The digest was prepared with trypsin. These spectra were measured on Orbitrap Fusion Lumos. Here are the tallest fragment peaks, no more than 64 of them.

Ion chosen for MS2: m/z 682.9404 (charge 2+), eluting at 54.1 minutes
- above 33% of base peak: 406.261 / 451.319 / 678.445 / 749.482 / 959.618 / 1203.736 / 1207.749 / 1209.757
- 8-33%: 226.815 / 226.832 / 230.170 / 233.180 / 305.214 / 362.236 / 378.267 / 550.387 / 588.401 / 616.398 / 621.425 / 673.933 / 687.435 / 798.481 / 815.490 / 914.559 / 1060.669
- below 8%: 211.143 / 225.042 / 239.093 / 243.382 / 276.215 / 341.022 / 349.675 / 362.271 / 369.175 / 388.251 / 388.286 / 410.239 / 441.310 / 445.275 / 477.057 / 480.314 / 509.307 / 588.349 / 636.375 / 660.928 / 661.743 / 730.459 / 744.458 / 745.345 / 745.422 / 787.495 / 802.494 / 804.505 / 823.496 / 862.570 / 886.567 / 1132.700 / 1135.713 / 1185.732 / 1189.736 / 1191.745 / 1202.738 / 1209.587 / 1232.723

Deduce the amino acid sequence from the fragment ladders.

The precursor has m/z 682.9404 and charge 2+, which gives a neutral mass of 1363.866 Da.

In the y series, reading runs from the C-terminus and begins at water plus a proton (19.018):
y1 451.319: +432.301 = K(+304.21)
y2 550.387: +99.068 = V
y3 621.425: +71.038 = A
y4 678.445: +57.020 = G
y5 749.482: +71.037 = A
y6 862.570: +113.088 = L/I
y7 959.618: +97.048 = P
Going from the last y ion to the whole peptide (MH+): 405.26 = T with the terminal +304.21

b series | from N-terminus | start H+ (1.007):
b1 406.261: +405.254 = T with the terminal +304.21
b3 616.398: +210.137 = possibly L/I + P
b4 687.435: +71.037 = A
b5 744.458: +57.023 = G
b6 815.490: +71.032 = A
b7 914.559: +99.069 = V
Beyond the last b ion, up to the whole peptide (MH+, less water): 432.30 = K(+304.21)

The peptide comes out as [+304.2071]-TPIAGAVK[+304.2071], calculated mass 1363.868 Da. Caveat: nothing in these steps tells L from I.

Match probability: 99%
Peak labels: 451.319 y1, 550.387 y2, 621.425 y3, 678.445 y4, 749.482 y5, 862.570 y6, 959.618 y7, 480.314 y7^2+, 406.261 b1, 616.398 b3, 687.435 b4, 744.458 b5, 815.490 b6, 914.559 b7, 378.267 a1, 588.401 a3, 787.495 a6, 886.567 a7, 673.933 p-18^2+, 211.143 int(PI), 410.239 int(PIAGA), 509.307 int(PIAGAV), 305.214 intact tag